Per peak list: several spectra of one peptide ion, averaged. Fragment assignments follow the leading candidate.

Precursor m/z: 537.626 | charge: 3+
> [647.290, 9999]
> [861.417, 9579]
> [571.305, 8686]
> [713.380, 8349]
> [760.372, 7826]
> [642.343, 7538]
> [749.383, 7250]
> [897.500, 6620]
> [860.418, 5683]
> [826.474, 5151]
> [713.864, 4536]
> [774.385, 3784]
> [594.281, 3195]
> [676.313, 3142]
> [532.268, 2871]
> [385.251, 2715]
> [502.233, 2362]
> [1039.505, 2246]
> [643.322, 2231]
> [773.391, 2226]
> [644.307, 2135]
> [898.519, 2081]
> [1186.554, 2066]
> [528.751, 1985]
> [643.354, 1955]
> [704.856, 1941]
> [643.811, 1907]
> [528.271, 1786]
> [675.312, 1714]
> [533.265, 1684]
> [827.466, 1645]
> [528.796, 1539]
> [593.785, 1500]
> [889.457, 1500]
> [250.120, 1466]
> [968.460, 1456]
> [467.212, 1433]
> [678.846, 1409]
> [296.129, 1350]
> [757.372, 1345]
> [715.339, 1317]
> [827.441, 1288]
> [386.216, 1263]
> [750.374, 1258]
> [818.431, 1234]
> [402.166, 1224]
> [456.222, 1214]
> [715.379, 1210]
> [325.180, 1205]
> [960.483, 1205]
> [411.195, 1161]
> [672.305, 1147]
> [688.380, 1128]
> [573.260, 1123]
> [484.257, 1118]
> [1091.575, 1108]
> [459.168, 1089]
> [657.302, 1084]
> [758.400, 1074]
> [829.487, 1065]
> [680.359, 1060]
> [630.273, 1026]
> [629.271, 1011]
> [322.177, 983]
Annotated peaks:
m/z 385.251: y3+ +IPR
m/z 571.305: y5+ +AD
m/z 642.343: y6+ +A
m/z 713.380: y7+ +A
m/z 826.474: y8+ +I
m/z 897.500: y9+ +A
m/z 1091.575: y11+ +GH
m/z 713.864: y14++ +AYT
m/z 749.383: y15++ +A
m/z 704.856: y14-H2O++
m/z 296.129: TGH internal
m/z 322.177: HAI internal
m/z 643.354: y6+ isotope
m/z 827.466: y8+ isotope
Match: LAAYTGHAIAAADIPR
How sure: 0.99
Molecular formula: C72H115N21O21 | Calculated monoisotopic mass: 1609.8576 Da | Share of listed intensity explained: 36% | Order taken from the database: A3-T5, G6-H7, A12-D13, I14-R16

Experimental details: Organism: Zea mays. Fragmentation was carried out by CID.